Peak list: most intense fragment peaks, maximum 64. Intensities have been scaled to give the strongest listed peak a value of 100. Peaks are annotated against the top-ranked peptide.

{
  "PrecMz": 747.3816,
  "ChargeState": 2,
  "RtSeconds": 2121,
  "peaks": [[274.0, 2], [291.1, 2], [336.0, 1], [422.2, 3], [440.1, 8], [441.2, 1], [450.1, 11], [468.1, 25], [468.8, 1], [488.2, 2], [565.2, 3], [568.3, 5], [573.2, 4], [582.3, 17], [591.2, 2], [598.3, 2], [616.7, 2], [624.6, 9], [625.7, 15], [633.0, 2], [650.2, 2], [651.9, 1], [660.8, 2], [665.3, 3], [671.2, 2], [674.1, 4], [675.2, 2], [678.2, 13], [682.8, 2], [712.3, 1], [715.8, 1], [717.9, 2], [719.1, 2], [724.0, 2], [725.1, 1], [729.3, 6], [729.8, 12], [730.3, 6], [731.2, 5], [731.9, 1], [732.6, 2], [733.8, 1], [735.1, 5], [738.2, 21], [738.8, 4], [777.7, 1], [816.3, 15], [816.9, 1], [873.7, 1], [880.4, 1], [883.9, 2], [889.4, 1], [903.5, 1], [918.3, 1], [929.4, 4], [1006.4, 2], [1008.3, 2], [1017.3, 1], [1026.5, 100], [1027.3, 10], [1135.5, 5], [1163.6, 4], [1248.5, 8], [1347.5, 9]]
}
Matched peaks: y4+ 488.2, y5+ 591.2, y7+ 816.3, y8+ 929.4, y9+ 1026.5, y10+ 1163.6, y10++ 582.3, y11++ 625.7, b4+ 468.1, b5+ 565.2, b6+ 678.2, b10+ 1135.5, b10++ 568.3, b11+ 1248.5, b11++ 624.6, b12+ 1347.5, b4-H2O+ 450.1, a4+ 440.1, precursor-H2O++ 738.2
Leading candidate: GWSHPLPQCEIVK (99%)
Mods: none
Elemental formula: C68H104N18O18S
Calculated monoisotopic mass: 1492.7497 Da
Mass error: -0.7 ppm
Share of listed intensity explained: 70%
Bond coverage: 10 of 12
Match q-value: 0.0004
Taxon: Homo sapiens
Order taken from the database: G1-W2, P7-Q8

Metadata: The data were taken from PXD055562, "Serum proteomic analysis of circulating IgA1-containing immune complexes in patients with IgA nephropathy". Derived from Homo sapiens. Proteins were digested with trypsin. Acquisition was done on LTQ Orbitrap Velos. Fragment m/z values are accurate only to about 0.5.